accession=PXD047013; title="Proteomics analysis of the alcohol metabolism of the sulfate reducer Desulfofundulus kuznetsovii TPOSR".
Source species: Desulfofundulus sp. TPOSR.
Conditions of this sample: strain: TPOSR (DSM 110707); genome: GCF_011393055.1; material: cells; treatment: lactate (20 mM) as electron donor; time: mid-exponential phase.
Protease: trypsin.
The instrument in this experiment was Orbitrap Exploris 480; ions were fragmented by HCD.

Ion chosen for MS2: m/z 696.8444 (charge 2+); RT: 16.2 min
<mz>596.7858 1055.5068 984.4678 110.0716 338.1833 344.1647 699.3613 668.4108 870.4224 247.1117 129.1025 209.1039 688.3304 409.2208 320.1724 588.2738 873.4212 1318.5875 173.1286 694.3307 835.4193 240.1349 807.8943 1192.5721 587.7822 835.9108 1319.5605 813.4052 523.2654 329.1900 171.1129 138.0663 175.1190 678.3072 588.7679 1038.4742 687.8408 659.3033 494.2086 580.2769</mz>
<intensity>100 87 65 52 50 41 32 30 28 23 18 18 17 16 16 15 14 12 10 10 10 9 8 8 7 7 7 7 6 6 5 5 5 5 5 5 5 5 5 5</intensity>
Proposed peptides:
- SLHANGNPWSGPR	0.99
Mods: none
Calculated monoisotopic mass: 1391.6694 Da
Precursor mass error: +3.4 ppm
Bonds covered: 8 of 12
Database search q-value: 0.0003
Neutral mass: 1391.674 Da
Termini: one end was not made by the enzyme
Residues the ladder does not order: S1-L2, P8-S10, G11-P12
Matched peaks: 596.79 y(11)^2 | 1055.51 y(10) | 984.47 y(9) | 110.07 imm. H | 338.18 b(3) | 699.36 y(6) | 870.42 y(8) | 209.10 int(HA) | 688.33 precursor-NH3^2 | 409.22 b(4) | 320.17 b(3)-H2O | 588.27 y(11)-NH3^2 | 173.13 a(2) | 694.33 b(7) | 1192.57 y(11) | 587.78 y(11)-H2O^2 | 813.41 y(7) | 523.27 b(5) | 329.19 y(3) | 175.12 y(1) | 1038.47 y(10)-NH3 | 687.84 precursor-H2O^2 | 580.28 b(6)